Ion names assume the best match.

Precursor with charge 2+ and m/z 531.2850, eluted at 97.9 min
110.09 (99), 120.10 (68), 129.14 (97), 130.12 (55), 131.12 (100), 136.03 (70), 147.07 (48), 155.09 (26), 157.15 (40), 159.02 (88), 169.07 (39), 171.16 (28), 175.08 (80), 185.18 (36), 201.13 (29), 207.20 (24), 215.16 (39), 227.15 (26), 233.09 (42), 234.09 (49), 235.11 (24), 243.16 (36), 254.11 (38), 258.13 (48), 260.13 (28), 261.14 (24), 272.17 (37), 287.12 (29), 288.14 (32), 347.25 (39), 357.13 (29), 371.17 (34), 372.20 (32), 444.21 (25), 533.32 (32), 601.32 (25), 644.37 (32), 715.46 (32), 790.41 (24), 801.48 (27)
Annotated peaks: {"y1-H2O": 129.14, "a2": 131.12, "y1": 147.07, "y2": 234.09, "b3-H2O": 254.11, "b3": 272.17, "y3": 347.25, "y4": 533.32, "b6": 715.46, "y6": 790.41}
Suggested sequence: SALEQWLSK - 0.99
Chemical formula: C48H76N12O15; Monoisotopic mass: 1060.5553 Da; Matched intensity: 29%; Cleavages seen: 5 of 8; Protein match: Regulatory ATPase RavA (ravA, Q8XAX4); Location: 385-393; Protein's organism: Escherichia coli; Precursor neutral mass: 1060.555 Da

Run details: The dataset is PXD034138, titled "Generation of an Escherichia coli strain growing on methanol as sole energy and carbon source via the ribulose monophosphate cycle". Species: Escherichia coli. The sample: material: cells. The protease here was trypsin. The instrument used was Orbitrap Fusion Lumos. Fragment tolerance: 0.5 m/z.